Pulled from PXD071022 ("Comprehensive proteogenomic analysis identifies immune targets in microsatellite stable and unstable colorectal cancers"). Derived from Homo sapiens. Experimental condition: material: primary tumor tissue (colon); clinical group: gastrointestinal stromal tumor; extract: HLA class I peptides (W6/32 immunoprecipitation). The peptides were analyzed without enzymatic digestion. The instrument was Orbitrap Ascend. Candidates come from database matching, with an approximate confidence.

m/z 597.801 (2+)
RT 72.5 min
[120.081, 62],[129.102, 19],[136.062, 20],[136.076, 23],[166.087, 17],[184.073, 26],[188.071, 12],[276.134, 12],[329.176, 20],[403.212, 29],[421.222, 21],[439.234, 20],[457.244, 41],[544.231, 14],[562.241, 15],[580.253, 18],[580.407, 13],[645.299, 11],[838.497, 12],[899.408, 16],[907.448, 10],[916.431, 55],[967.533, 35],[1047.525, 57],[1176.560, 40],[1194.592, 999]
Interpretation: RMLEDRDLF (fairly high, 90%)
Modified residues: none; Bonds covered: 4 of 8; From protein: Eukaryotic translation initiation factor 3 subunit A (EIF3A, Q14152); Position in protein: 752-760; Measured neutral mass: 1193.587 Da
Fragment ions:
- F immonium, 120.081
- y1, 166.087
- b5, 645.299
- b7-NH3, 899.408
- y7, 907.448
- b7, 916.431
- precursor, 1194.592